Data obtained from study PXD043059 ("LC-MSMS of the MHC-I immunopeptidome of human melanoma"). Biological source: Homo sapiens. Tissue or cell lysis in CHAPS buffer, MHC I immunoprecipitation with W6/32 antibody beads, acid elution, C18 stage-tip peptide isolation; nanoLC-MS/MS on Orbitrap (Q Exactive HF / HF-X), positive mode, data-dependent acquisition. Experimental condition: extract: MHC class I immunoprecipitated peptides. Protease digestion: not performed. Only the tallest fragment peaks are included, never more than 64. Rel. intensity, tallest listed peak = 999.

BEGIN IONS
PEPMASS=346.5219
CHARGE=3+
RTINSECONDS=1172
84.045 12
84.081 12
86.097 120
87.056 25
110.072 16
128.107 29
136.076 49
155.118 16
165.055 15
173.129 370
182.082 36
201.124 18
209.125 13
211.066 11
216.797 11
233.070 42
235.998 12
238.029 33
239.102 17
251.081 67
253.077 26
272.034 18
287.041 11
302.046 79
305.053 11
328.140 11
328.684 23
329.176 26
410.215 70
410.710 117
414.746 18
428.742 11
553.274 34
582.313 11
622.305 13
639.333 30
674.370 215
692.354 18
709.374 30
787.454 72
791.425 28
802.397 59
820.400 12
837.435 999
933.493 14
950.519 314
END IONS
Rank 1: SIQRSRAGY
Match confidence: 99%
Other contenders: none
Monoisotopic mass: 1036.5414 Da
Precursor error: +2.4 ppm
Bonds covered: 6 of 8
Source protein: Protein ENTREP3 (ENTREP3, P81408)
Location: 366-374
Taxon: Homo sapiens
What each peak is: 84.045 immonium Q-NH3; 86.097 immonium L/I; 136.076 immonium Y; 173.129 a2+; 182.082 y1+; 201.124 b2+; 239.102 y2+; 410.215 y7-H2O++; 410.710 y7-NH3++; 428.742 b8++; 553.274 y5+; 692.354 y6-NH3+; 709.374 y6+; 820.400 y7-NH3+; 837.435 y7+; 933.493 y8-NH3+; 950.519 y8+